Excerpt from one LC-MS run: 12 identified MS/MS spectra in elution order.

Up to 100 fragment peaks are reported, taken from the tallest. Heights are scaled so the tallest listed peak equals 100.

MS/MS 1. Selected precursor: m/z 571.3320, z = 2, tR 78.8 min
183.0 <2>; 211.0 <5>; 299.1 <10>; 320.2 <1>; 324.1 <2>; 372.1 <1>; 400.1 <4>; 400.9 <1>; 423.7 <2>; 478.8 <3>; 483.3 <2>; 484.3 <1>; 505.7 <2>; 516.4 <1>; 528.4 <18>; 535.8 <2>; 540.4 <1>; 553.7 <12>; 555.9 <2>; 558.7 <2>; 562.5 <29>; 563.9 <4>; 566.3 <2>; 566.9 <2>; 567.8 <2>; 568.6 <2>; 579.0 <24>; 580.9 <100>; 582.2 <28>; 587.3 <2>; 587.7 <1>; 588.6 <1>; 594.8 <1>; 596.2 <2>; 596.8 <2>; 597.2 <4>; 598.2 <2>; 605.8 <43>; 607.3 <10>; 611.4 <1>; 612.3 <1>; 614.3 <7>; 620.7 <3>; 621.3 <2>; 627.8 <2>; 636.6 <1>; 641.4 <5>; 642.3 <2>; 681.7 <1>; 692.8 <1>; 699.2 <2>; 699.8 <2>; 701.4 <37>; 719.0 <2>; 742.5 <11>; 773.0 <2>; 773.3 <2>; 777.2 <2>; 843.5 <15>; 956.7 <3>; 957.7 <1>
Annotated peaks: y6 (528.4), y7 (641.4), y8 (742.5), y9 (843.5), y10 (956.7), y10^2 (478.8), b3 (299.1), b4 (400.1), b6 (614.3), b6-H2O (596.2), b6-NH3 (597.2), p-H2O^2 (562.5), b6-NH3 M+1 (598.2), y7 M+1 (642.3), y10 M+1 (957.7)
Peptide: NALTTLPIGGGK (prob. 90%)
Mass error: -0.7 ppm
Share of listed intensity explained: 27%
Stretches of unproven order: N1-A2, P7-K12

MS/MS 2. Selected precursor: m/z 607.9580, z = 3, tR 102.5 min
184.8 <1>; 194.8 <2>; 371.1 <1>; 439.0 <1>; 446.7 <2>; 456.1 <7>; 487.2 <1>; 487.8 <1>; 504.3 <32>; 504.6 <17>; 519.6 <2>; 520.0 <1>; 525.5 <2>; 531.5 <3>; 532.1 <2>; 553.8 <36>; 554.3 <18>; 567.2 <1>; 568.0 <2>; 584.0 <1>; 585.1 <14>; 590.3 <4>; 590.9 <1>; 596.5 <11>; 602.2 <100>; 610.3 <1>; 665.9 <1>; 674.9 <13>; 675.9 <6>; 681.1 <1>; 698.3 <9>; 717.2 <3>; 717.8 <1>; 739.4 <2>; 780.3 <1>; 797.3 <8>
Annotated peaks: y8^2 (504.3), y9^2 (553.8), y11^2 (674.9), y12^2 (739.4), b4-H2O (456.1), b5-H2O (585.1), b6-H2O (698.3), b7-H2O (797.3), b12-H2O^2 (717.2), p-H2O^3 (602.2)
Peptide: ETDQELVDMVYKPVR (prob. 95%)
Mass error: -25.0 ppm
Share of listed intensity explained: 72%
Source protein: AprA: adenylylsulfate reductase, alpha subunit (aprA, K0ND09)
Stretches of unproven order: E1-D3, E5-L6, D8-R15

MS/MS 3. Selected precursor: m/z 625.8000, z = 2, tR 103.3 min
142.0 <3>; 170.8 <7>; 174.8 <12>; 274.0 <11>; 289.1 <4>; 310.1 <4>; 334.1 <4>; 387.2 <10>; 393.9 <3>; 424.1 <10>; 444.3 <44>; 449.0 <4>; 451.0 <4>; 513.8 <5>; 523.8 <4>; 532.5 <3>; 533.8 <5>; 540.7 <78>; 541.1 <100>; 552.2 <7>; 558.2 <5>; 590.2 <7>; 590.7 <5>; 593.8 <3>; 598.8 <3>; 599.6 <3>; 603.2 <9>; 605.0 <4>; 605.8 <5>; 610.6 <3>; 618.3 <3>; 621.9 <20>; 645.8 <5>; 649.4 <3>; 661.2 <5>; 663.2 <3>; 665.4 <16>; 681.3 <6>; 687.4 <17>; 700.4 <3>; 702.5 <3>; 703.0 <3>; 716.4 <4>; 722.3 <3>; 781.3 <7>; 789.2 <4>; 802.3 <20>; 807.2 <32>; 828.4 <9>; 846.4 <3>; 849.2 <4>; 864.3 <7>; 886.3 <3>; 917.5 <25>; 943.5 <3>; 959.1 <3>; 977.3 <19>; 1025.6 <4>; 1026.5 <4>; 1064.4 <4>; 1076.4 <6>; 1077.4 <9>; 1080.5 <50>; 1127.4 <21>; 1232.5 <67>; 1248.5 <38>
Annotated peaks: y2 (274.0), y3 (387.2), y4 (444.3), y6 (687.4), y7 (802.3), y8 (917.5), y9 (1080.5), y9^2 (541.1), y10^2 (590.2), b3 (334.1), b4 (449.0), b7 (807.2), b8 (864.3), b9 (977.3), b10 (1076.4), b6-H2O (603.2), b7-H2O (789.2), b8-H2O (846.4)
Peptide: AVYDDGWGLVR (prob. 99%)
Mass error: -18.9 ppm
Share of listed intensity explained: 46%
Source protein: Pgm: phosphoglucomutase (Glucose phosphomutase) (pgm, K0NHM6)
Stretches of unproven order: G6-W7

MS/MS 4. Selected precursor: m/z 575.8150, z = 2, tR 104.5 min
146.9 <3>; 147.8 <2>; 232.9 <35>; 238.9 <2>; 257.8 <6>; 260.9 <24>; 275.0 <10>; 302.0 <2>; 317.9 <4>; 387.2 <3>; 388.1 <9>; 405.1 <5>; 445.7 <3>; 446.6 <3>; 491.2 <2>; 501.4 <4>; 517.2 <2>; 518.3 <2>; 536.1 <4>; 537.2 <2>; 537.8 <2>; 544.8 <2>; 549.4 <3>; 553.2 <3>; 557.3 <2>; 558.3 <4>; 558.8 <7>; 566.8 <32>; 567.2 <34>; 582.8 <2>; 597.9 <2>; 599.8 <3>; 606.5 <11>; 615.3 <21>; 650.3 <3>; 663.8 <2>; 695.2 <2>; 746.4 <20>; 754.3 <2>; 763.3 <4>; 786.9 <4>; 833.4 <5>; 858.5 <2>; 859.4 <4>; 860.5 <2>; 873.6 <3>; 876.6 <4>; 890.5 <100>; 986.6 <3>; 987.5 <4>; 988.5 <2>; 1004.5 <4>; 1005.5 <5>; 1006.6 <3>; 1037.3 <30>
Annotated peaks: y1 (146.9), y2 (275.0), y3 (388.1), y4 (501.4), y5 (615.3), y6 (746.4), y7 (833.4), y8 (890.5), y8^2 (445.7), y9 (1037.3), b2 (260.9), b4 (405.1), b5 (536.1), b6 (650.3), b7 (763.3), b9 (1004.5), b4-H2O (387.2), b8-H2O (858.5), b8-NH3 (859.4), b9-NH3 (987.5), a2 (232.9), p-H2O^2 (567.2), b8-NH3 M+1 (860.5), b9-NH3 M+1 (988.5)
Peptide: LFGSMNLLQK (prob. 99%)
Mass error: -5.4 ppm
Share of listed intensity explained: 72%
Source protein: Heat shock protein, Hsp 20 family (TOL2_C16830, K0N7A5)
Stretches of unproven order: none

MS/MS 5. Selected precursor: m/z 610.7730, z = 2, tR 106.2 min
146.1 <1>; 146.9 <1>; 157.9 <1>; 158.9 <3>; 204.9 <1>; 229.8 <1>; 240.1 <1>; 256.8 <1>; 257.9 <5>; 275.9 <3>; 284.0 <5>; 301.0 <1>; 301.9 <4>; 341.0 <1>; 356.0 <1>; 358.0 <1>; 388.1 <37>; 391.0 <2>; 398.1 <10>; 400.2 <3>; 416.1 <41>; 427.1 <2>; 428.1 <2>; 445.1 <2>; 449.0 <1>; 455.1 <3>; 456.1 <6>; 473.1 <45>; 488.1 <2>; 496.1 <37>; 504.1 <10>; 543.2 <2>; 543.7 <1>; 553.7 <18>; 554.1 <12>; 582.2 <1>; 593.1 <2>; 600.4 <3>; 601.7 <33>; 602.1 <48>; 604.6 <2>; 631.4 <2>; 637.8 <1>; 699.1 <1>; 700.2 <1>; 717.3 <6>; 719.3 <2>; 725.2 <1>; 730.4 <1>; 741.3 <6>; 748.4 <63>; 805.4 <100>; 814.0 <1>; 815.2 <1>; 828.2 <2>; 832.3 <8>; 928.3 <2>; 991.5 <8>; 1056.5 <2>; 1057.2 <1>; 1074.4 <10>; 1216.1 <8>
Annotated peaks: y4 (504.1), y6 (748.4), y7 (805.4), y8 (991.5), y8^2 (496.1), y9^2 (553.7), b4 (416.1), b5 (473.1), b7 (717.3), b8 (832.3), b10 (1074.4), b4-H2O (398.1), b5-H2O (455.1), b5-NH3 (456.1), b10-H2O (1056.5), a4 (388.1), p-H2O^2 (602.1), immonium W (158.9)
Peptide: GGDWGPFDIEK (prob. 99%)
Mass error: -16.0 ppm
Share of listed intensity explained: 77%
Source protein: DsrA: sulfite reductase, dissimilatory-type, subunit alpha (dsrA, K0ND70)
Stretches of unproven order: P6-F7, I9-E10

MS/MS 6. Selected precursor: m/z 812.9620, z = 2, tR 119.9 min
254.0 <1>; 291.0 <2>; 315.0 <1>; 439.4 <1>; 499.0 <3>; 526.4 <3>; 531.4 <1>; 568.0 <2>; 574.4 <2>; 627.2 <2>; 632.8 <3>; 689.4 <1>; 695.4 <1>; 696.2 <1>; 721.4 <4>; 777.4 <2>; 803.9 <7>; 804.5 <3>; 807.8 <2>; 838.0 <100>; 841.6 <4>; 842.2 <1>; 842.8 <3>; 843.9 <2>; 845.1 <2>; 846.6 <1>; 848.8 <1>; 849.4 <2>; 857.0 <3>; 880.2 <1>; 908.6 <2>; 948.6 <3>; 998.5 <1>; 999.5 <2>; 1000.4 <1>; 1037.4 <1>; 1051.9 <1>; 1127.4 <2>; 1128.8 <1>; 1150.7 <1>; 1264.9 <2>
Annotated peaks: y3 (291.0), b6 (499.0), b11^2 (526.4), p-H2O^2 (803.9)
Peptide: ALGGSLKPLVDVIASGK (prob. 99%)
Mass error: -28.6 ppm
Share of listed intensity explained: 9%
Source protein: Carbon monoxide dehydrogenase (cooS, K0NSJ7)
Stretches of unproven order: A1-L6, K7-D11, V12-A14, S15-K17

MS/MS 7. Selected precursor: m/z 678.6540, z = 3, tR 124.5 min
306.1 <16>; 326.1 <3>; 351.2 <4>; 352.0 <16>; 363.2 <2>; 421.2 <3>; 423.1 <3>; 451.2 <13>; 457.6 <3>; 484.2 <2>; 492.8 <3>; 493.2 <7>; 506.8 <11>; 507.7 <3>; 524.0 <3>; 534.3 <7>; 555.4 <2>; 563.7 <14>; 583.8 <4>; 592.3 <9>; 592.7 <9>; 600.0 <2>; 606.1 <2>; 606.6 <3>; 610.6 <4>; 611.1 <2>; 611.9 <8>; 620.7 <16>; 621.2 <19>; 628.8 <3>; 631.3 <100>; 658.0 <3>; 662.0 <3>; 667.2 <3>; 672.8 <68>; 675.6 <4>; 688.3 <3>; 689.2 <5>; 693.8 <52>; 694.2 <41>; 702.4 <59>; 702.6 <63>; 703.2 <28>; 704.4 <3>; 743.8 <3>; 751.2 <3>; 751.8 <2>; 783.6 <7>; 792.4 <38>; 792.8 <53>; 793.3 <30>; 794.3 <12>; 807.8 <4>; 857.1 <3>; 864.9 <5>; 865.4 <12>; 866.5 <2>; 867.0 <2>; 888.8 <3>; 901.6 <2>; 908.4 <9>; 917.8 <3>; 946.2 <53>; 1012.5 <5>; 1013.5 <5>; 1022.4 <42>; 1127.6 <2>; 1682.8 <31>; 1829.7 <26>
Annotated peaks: y2 (306.1), y3 (421.2), y4 (534.3), y5 (631.3), y6 (794.3), y8 (908.4), y9 (1022.4), y13^2 (743.8), y14^2 (792.8), y15 (1682.8), y16 (1829.7), b3 (352.0), b4 (451.2), b9 (1012.5), b9^2 (506.8), b10^2 (563.7), b11^2 (592.3), b12^2 (621.2), b13^2 (702.6), b15^2 (807.8), b16^2 (865.4), b12-H2O^2 (611.9), b13-H2O^2 or b13-NH3^2 (693.8), p-H2O^3 (672.8)
Peptide: GFFVPEHVVNGGYPLDMR (prob. 99%)
Mass error: -21.0 ppm
Share of listed intensity explained: 60%
Source protein: sulfate adenylyltransferase (sat2, K0NRF4)
Stretches of unproven order: G1-F2, E6-V9, M17-R18

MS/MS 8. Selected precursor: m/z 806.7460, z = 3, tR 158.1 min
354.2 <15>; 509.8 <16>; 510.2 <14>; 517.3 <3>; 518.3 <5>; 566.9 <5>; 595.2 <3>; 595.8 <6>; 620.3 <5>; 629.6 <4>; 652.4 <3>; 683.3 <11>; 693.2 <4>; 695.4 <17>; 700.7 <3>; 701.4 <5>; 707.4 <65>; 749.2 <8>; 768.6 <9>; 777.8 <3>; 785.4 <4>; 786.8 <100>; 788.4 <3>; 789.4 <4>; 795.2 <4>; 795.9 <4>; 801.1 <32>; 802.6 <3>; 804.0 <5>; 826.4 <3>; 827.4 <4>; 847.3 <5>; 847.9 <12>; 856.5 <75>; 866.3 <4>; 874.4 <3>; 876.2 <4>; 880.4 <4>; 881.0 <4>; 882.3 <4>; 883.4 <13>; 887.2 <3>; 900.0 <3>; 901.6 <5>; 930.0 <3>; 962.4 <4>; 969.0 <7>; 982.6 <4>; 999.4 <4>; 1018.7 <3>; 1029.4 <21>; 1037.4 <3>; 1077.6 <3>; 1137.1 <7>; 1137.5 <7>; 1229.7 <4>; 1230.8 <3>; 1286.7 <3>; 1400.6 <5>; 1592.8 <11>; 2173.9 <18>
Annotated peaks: y7 (707.4), y7^2 (354.2), y10 (1018.7), y10^2 (509.8), y11^2 (566.9), y12^2 (595.2), y14^2 (695.4), y15^2 (768.6), y16^2 (826.4), y17^2 (900.0), b6 (620.3), b8 (882.3), b9 (1029.4), b11 (1229.7), b12 (1286.7), b13 (1400.6), b16^2 (856.5), b20^2 (1037.4), y8-H2O (788.4), y8-NH3 (789.4), b16-H2O^2 (847.3), b14^2 or b7-H2O (749.2), p-H2O^3 (801.1), b11 M+1 (1230.8)
Peptide: YGADNVFDFSLGNPDVPPPAVVK (prob. 90%)
Mass error: +10.7 ppm
Share of listed intensity explained: 51%
Source protein: Aminotransferase (aspC, K0NIN9)
Stretches of unproven order: Y1-V6, S10-L11, P14-V16, P17-A20, V21-K23

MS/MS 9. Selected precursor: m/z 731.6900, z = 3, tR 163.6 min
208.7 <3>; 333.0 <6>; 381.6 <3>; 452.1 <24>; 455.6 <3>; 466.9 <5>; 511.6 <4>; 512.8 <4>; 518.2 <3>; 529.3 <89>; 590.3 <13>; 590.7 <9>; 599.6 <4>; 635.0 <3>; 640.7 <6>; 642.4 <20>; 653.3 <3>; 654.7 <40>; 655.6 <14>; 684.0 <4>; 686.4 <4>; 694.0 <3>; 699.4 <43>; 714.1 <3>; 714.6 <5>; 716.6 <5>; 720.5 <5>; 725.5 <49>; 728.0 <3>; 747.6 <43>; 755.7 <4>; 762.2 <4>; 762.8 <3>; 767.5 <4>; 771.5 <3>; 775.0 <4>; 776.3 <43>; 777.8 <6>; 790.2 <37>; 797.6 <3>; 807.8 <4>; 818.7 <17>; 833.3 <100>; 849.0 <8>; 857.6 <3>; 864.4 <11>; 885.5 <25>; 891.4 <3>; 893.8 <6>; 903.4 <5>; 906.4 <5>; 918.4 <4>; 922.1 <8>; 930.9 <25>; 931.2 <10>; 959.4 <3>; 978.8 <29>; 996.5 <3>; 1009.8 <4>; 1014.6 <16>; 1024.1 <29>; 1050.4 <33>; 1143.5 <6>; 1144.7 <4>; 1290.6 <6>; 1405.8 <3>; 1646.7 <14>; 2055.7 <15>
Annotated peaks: y2 (333.0), y4 (529.3), y5 (642.4), y6 (699.4), y7 (885.5), y8 (1014.6), y9 (1143.5), y10 (1290.6), y14^2 (864.4), y16^2 (978.8), b6 (653.3), b7 (790.2), b8 (903.4), b8^2 (452.1), b9 (1050.4), b10^2 (590.3), b11^2 (654.7), b12^2 (747.6), b13^2 (776.3), b14^2 (833.3), b16^2 (930.9), b17^2 (1024.1), y8-H2O (996.5), b13-H2O^2 (767.5), b14-H2O (1646.7), p-H2O^3 (725.5), y9 M+1 (1144.7)
Peptide: HVDDSVHLFEEWGLPVWK (prob. 99%)
Mass error: -9.5 ppm
Share of listed intensity explained: 77%
Stretches of unproven order: H1-V2, S5-V6, P15-V16

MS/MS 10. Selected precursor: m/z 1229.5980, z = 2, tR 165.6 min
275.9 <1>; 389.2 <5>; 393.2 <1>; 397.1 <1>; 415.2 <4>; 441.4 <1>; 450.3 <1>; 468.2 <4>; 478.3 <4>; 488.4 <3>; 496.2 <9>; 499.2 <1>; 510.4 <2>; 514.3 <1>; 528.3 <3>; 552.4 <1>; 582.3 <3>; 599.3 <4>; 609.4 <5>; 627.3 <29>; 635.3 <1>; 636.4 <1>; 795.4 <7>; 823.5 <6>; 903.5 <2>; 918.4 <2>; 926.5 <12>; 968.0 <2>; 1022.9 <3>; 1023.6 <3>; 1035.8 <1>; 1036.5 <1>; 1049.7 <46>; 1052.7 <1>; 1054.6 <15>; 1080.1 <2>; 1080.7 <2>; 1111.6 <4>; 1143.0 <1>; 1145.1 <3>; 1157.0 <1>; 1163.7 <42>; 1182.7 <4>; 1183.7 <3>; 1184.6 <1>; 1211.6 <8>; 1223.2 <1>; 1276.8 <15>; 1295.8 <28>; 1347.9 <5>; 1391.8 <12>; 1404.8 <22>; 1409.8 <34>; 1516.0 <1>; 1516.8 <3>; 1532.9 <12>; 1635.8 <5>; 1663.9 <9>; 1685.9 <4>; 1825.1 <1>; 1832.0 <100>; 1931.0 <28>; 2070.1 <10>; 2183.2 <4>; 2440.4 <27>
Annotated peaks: y3 (389.2), y4 (488.4), y7 (823.5), y9 (1049.7), y10 (1163.7), y11 (1276.8), y12 (1347.9), y13 (1404.8), y14 (1532.9), y15 (1663.9), y17 (1832.0), y18 (1931.0), y19^2 (1022.9), b4 (415.2), b5 (528.3), b6 (627.3), b8 (795.4), b9 (926.5), b10 (1054.6), b11 (1111.6), b12 (1182.7), b13 (1295.8), b14 (1409.8), b16 (1635.8), b20 (2070.1), b21 (2183.2), b5-H2O (510.4), b6-H2O (609.4), b14-H2O (1391.8), a6 (599.3), b12 M+1 (1183.7)
Peptide: LGEDIVPAMQGALNPESTFVLEK (prob. 99%)
Mass error: -26.3 ppm
Share of listed intensity explained: 83%
Source protein: inorganic diphosphatase (ppaC, K0NEB5)
Stretches of unproven order: L1-D4, P7-A8, P15-E16, S17-F19, E22-K23

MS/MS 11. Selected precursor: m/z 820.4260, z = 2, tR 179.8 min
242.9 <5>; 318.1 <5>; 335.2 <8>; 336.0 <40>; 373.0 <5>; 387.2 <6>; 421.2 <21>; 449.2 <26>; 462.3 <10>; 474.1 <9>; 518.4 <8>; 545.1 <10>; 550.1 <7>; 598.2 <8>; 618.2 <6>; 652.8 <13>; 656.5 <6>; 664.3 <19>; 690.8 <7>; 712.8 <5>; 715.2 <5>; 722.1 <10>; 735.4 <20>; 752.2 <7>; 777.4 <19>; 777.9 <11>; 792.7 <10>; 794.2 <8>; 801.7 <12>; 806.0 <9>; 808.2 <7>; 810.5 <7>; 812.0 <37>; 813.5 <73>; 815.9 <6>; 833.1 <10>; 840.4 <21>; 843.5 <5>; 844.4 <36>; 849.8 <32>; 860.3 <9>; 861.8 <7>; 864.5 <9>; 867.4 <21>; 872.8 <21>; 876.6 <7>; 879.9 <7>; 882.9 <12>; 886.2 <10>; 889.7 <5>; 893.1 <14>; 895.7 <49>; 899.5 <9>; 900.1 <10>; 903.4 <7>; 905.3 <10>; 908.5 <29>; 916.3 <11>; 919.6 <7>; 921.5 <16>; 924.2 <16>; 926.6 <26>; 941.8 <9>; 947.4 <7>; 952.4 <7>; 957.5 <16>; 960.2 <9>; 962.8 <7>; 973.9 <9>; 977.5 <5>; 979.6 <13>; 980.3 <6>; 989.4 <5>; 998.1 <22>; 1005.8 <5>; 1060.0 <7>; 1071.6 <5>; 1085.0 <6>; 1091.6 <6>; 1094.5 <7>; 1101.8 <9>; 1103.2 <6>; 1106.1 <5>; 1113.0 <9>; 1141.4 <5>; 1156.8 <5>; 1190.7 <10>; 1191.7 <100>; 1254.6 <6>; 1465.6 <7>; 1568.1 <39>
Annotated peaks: y3 (387.2), y5 (664.3), y6 (777.4), y7 (908.5), y8 (979.6), y9 (1094.5), y10 (1191.7), y11^2 (652.8), b3 (336.0), b4 (449.2), b13 (1465.6), b3-H2O (318.1), a4 (421.2)
Peptide: MGFLPDAMINYLVR (prob. 99%)
Mass error: +6.9 ppm
Share of listed intensity explained: 25%
Source protein: Glutamate--tRNA ligase (gltX, K0NLC9)
Stretches of unproven order: M1-F3, N10-Y11, L12-V13

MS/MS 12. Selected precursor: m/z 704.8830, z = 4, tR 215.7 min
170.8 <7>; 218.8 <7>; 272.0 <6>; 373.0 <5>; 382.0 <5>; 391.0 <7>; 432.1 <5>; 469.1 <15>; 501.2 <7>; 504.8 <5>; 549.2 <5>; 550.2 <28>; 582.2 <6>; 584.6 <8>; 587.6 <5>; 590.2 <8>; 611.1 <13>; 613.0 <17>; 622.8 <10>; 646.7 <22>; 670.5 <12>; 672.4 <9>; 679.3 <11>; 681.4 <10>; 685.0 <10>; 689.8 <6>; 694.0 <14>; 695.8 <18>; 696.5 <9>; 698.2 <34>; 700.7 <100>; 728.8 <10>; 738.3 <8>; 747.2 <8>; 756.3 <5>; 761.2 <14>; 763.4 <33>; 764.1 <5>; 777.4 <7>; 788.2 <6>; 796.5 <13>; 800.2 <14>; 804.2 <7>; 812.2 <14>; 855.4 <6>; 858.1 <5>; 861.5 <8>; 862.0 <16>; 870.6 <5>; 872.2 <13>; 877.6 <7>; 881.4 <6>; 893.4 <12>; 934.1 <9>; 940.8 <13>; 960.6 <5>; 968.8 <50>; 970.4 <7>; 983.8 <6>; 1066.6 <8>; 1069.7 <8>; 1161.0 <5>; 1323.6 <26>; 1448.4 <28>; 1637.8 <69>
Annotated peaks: y12^2 (698.2), y14 (1637.8), y15^3 (584.6), y16^2 (940.8), y17^2 (968.8), y23^3 (861.5), b9^2 (469.1), b10 (1066.6), b14^2 (747.2), b15^2 (796.5), b4-H2O (432.1), b17-H2O^2 (893.4), y17^3 or b12^2 (646.7), b14-H2O^2 or b14-NH3^2 (738.3), y13^2 or b7-H2O (763.4), p-H2O^4 (700.7)
Peptide: HPSQMVTVGEIIEAVVLDLKPDNRR (prob. 98%)
Mass error: +0.5 ppm
Share of listed intensity explained: 46%
Source protein: Small ribosomal subunit protein bS1 (rpsA2, K0NAU4)
Stretches of unproven order: H1-P2, S3-V8, I12-E13, V16-R25

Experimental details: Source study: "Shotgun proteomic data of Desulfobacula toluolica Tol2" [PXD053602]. Taxon: Desulfobacula toluolica Tol2. Cell pellets lysed in urea/thiourea buffer, reduced, alkylated, trypsin digested in solution; 1 µg peptides separated by nanoLC (25 cm C18, 240-min gradient) and analysed on an amaZon speed ETD ion trap, positive mode, top-20 MS/MS. Recorded for this sample: strain: Tol2; material: cells. enzyme=trypsin. Acquired on Bruker Daltonics amaZon series. Fragment m/z values are accurate only to about 0.5.